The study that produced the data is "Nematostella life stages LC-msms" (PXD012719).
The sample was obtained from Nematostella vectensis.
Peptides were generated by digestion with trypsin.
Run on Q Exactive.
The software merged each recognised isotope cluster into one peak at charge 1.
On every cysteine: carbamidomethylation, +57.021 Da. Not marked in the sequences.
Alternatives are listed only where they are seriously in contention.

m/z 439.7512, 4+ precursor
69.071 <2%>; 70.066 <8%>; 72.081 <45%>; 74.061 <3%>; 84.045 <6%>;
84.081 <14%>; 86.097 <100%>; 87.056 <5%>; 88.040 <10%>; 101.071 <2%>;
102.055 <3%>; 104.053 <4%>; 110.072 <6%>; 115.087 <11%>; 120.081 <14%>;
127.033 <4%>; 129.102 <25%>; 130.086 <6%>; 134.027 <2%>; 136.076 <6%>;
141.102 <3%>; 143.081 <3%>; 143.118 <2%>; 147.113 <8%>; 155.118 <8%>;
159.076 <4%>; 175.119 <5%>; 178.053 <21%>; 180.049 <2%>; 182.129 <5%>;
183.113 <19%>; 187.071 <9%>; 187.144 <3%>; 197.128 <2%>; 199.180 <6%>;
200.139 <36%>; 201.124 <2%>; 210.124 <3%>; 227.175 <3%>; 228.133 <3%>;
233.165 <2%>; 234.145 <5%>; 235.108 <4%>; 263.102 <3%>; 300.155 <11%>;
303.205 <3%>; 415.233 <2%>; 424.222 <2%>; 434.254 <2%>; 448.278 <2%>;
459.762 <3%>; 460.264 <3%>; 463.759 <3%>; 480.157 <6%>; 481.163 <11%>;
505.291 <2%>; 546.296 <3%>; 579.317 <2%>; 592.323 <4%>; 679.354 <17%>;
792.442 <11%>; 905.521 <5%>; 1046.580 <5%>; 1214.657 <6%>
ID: QVVDFLKPHIMTLSK [confident, 99%]
Mods: none
Molecular formula: C81H134N20O21S
Mass error: +0.2 ppm
Intensity explained: 63%
Backbone bonds with an ion: 7 of 14
Organism: Nematostella vectensis
Matched peaks:
| m/z | ion |
|---|---|
| 86.097 | imm. L/I |
| 72.081 | imm. V |
| 200.139 | a2+ |
| 129.102 | y1-H2O+ |
| 183.113 | internal LS-H2O |
| 120.081 | imm. F |
| 84.081 | imm. K-NH3 |
| 88.040 | imm. D |
| 147.113 | y1+ |
| 70.066 | imm. P |
| 130.086 | y1-NH3+ |
| 84.045 | imm. Q-NH3 |
| 110.072 | imm. H |
| 1046.580 | b9-H2O+ |
| 234.145 | y2+ |
| 104.053 | imm. M |
| 235.108 | internal DF-CO |
| 463.759 | y8++ |
| 228.133 | b2+ |
| 210.124 | b2-H2O+ |
| 74.061 | y1++ |
| 263.102 | internal DF |
| 101.071 | a1+ |
| 424.222 | b4-H2O+ |
| 579.317 | y5+ |
| 201.124 | internal LS |
| 415.233 | y7++ |
| 448.278 | y4+ |